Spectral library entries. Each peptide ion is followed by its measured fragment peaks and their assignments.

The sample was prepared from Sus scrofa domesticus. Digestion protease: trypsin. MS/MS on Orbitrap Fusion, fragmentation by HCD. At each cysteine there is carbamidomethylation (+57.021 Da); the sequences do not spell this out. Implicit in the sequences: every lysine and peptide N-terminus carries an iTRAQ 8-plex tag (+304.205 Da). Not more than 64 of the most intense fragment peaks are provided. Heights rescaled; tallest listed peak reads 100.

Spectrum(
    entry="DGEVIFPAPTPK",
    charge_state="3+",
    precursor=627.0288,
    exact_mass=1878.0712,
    peak_mz=np.array([110.0714, 136.0755, 139.0867, 141.0928, 141.1024, 143.1013, 145.0984, 145.1097, 147.1100, 149.1166, 157.0973, 159.1039, 161.1104, 163.1111, 169.0975, 171.1131, 173.4574, 175.1196, 181.0969, 199.1083, 201.1797, 203.1838, 205.1909, 217.1331, 219.1901, 221.1945, 223.2012, 245.1280, 266.1506, 274.6868, 305.2076, 314.6755, 316.1658, 323.2181, 373.7374, 376.2439, 404.2755, 418.2906, 420.2353, 434.2517, 451.3137, 468.2722, 477.2559, 547.3636, 548.3667, 578.3040, 605.2957, 606.2992, 645.3276, 649.4141, 659.3977, 659.8625, 677.3723, 704.3694, 705.3679, 728.4533, 746.4677, 790.4576, 804.4336, 817.4792, 818.4516, 914.5561, 937.5247, 965.5170]),
    abundance=np.array([7, 3, 5, 8, 12, 13, 6, 5, 9, 5, 3, 3, 3, 3, 15, 24, 3, 6, 7, 14, 15, 16, 7, 4, 16, 14, 7, 7, 3, 37, 14, 3, 4, 4, 3, 3, 3, 4, 23, 4, 37, 9, 7, 6, 95, 11, 5, 87, 5, 5, 12, 3, 18, 6, 100, 4, 25, 7, 3, 5, 59, 9, 5, 19]),
    ann=["", "", "", "", "internal-PA-CO", "", "", "", "", "", "", "", "", "", "internal-PA", "internal-PT-CO", "", "", "internal-PT-H2O", "internal-PT", "", "", "", "internal-FP-CO", "", "", "", "internal-FP", "", "y2^2", "whole tag", "", "internal-FPA", "", "y4^2", "", "", "", "b1", "", "y1", "", "b2", "", "y2", "a3", "", "b3", "", "y3", "", "", "a4", "", "b4", "y4-H2O", "y4", "a5", "", "", "b5", "y6", "a6", "b6"]
)
Conf.: 0.99